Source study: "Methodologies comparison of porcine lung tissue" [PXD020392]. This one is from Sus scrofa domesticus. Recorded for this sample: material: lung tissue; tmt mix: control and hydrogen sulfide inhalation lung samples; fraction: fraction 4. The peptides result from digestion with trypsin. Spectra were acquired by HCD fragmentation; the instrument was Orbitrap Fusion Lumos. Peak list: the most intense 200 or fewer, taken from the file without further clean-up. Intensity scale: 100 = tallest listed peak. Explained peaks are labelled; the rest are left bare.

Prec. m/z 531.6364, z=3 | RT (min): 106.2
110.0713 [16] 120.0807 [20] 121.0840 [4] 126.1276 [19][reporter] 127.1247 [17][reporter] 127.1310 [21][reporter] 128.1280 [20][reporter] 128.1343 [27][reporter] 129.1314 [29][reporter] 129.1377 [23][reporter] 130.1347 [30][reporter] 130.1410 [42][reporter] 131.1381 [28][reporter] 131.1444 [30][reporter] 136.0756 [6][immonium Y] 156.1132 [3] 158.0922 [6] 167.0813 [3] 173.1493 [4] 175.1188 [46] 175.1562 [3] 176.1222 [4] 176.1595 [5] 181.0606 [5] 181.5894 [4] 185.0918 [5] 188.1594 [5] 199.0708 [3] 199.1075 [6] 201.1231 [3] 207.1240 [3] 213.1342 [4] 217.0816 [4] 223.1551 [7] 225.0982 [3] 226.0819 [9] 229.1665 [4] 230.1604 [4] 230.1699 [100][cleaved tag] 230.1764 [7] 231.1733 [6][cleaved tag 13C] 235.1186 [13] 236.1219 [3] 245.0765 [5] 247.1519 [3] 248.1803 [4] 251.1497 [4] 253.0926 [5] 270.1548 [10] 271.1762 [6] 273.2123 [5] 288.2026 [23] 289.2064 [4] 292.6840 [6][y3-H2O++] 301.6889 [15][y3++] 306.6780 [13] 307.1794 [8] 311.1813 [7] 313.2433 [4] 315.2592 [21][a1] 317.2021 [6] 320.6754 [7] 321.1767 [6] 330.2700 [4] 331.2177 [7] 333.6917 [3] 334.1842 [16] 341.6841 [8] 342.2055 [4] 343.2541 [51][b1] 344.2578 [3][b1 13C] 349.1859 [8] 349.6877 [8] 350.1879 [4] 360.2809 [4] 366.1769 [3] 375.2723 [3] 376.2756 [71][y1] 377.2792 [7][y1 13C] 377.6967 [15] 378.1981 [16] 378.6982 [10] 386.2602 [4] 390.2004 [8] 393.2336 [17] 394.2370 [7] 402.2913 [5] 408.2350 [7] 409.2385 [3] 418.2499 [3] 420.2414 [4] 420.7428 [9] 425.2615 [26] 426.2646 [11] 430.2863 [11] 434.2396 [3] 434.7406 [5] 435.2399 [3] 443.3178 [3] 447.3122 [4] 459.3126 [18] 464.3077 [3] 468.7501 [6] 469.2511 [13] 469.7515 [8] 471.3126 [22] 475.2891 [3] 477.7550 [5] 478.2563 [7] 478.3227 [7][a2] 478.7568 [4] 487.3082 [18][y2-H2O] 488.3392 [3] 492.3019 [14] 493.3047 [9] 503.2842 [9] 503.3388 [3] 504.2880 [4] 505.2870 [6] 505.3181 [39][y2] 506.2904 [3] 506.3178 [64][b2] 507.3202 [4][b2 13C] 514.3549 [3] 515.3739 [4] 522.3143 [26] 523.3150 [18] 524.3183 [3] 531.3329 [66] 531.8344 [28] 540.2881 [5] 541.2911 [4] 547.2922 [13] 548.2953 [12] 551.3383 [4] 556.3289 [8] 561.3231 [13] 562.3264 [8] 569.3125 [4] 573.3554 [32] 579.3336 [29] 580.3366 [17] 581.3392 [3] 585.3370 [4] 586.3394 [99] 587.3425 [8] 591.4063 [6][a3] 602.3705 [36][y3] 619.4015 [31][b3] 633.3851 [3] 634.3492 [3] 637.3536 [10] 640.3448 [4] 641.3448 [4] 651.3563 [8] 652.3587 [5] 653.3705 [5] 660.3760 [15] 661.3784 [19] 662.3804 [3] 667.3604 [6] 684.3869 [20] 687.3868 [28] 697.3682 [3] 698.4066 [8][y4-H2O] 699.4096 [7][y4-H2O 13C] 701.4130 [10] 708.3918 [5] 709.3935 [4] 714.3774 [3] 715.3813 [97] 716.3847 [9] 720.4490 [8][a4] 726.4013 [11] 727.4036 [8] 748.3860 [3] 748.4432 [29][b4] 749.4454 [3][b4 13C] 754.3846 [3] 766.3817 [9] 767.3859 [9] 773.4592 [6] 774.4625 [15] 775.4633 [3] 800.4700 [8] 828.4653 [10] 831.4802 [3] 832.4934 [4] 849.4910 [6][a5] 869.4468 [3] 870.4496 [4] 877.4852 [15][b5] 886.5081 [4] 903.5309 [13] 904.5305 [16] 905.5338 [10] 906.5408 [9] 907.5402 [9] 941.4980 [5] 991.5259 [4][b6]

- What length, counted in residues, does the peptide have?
  The peptide has 9 residues.

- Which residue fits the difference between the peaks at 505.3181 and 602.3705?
  Measured gap 97.0524 versus residue mass 97.0528: a match to proline (P).

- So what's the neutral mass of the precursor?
  First m/z − 1.00728, then × 3: 1591.887 Da.

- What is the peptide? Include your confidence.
  (tmt)-IYLEENPEK(tmt)
Certainty: near certain, 99%
Likely interfering peptide: (tmt)-YVSFVDEPHIR (3+, m/z 530.95): 175.1188 [y1] | 288.2026 [y2] | 425.2615 [y3] | 492.3019 [b2] | 522.3143 [y4] | 579.3336 [b3] | 651.3563 [y5] | 726.4013 [b4] | 766.3817 [y6]